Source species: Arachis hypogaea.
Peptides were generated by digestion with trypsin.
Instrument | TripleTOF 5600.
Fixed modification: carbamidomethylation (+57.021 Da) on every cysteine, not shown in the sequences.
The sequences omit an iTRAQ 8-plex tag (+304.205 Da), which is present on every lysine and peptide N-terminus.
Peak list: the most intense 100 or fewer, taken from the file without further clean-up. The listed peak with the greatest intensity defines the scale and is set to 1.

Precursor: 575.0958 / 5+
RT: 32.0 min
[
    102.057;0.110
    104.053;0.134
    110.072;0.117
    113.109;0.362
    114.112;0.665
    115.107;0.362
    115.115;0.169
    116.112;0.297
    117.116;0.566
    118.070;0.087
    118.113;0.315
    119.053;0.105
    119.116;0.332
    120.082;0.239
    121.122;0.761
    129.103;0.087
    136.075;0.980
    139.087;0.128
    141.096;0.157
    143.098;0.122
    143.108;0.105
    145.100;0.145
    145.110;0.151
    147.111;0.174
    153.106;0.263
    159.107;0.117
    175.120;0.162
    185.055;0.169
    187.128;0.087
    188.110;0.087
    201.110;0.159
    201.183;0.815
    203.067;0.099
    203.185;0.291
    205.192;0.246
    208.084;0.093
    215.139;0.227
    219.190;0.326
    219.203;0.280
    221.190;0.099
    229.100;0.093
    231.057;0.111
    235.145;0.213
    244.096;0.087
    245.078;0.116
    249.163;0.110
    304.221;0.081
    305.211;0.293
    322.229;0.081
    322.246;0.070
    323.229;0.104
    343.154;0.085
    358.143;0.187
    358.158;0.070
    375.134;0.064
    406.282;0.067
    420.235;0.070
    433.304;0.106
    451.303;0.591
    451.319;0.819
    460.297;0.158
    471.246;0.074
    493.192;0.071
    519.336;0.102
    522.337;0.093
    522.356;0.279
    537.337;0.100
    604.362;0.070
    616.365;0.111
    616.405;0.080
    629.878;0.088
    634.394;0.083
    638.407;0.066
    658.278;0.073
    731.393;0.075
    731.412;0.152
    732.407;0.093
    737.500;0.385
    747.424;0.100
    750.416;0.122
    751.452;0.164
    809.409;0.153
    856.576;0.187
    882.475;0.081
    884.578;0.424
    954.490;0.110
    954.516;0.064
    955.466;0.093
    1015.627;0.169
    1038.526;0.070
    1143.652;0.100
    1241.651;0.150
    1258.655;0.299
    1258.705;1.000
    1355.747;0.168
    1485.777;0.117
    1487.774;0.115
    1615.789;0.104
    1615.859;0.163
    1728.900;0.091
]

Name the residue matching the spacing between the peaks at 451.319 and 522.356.
Observed 71.037, residue mass 71.037, matched to alanine (A).

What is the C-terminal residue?
The residue is lysine (K).

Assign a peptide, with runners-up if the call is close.
1. KFMQDPMEIYVDDEAK, 0.99

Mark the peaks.
102.06 is imm(E); 104.05 is imm(M); 113.11 is reporter ion; 114.11 is reporter ion; 115.11 is reporter ion; 115.12 is reporter ion; 116.11 is reporter ion; 117.12 is reporter ion; 118.11 is reporter ion; 119.12 is reporter ion; 121.12 is reporter ion; 136.08 is imm(Y); 305.21 is intact tag; 358.14 is internal PME; 375.13 is internal MQD; 433.30 is y1-H2O; 451.32 is y1; 493.19 is internal YVDD; 522.36 is y2; 629.88 is b5++; 634.39 is y3-NH3; 737.50 is b1; 856.58 is a2; 884.58 is b2; 1015.63 is b3; 1143.65 is b4; 1241.65 is b5-NH3; 1258.71 is b5; 1355.75 is b6; 1615.86 is b8; 1728.90 is b9

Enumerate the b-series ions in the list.
b1, b2, b3, b4, b5, b6, b8 and b9.

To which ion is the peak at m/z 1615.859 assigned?
For m/z 1615.859, the assignment is b8: the first 8 residues (KFMQDPME), charge 1+.